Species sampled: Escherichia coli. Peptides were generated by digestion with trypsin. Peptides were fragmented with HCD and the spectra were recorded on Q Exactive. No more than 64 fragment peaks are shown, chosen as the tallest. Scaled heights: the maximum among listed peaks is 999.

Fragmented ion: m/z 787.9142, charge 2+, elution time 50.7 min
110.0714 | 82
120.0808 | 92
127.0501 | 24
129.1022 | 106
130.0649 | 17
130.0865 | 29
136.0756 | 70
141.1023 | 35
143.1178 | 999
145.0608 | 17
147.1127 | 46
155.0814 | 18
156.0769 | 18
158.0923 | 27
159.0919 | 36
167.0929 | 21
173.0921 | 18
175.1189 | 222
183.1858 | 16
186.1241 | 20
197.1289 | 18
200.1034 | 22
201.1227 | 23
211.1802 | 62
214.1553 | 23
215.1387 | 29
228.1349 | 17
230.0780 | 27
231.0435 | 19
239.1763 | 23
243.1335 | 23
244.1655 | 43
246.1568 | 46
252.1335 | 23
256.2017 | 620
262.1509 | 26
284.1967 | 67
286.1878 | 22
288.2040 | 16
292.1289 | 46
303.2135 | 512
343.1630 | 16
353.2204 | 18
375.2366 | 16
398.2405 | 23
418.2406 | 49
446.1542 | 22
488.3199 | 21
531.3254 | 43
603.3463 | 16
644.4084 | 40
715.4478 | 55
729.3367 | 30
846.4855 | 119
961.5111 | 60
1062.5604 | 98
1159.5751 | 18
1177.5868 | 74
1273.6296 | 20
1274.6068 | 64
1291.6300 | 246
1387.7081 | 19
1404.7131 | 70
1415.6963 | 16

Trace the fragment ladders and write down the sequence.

Precursor m/z = 787.9142, charge = 2+, neutral mass = 1573.814 Da.

y ions in order from the C-terminus, measured from water plus a proton (19.018):
y1 175.1189: +156.1011 = R
y2 303.2135: +128.0946 = K
y3 418.2406: +115.0271 = D
y4 531.3254: +113.0848 = L/I
y5 644.4084: +113.0830 = L/I
y6 715.4478: +71.0394 = A
y7 846.4855: +131.0377 = M
y8 961.5111: +115.0256 = D
y9 1062.5604: +101.0493 = T
y10 1177.5868: +115.0264 = D
y11 1291.6300: +114.0432 = N
y12 1404.7131: +113.0831 = L/I
Beyond the last y ion, up to the whole peptide (MH+): 170.11 = L/I with the terminal +57.02

Here is the b series, read from the N-terminus and starting from a proton (1.007):
b? 284.1967: +283.1894 = an unassigned stretch
b? 398.2405: +114.0438 = N
b? 729.3367: +331.0962 = an unassigned stretch

We match the spectrum to (+57.02)-LLNDTDMAIIDKR, calculated mass 1573.813 Da. Telling L from I takes more than these masses.

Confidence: 0.85
Assignments: a1 (143.1178); y1-NH3 (158.0923); y1 (175.1189); internal-LN (228.1349); internal-ND (230.0780); a2 (256.2017); b2 (284.1967); y2-NH3 (286.1878); y2 (303.2135); internal-LND (343.1630); b3 (398.2405); y3 (418.2406); internal-NDTD (446.1542); y4 (531.3254); y5 (644.4084); y6 (715.4478); b6 (729.3367); y7 (846.4855); y8 (961.5111); y9 (1062.5604); y10-H2O (1159.5751); y10 (1177.5868); y11-H2O (1273.6296); y11-NH3 (1274.6068); y11 (1291.6300); y12 (1404.7131)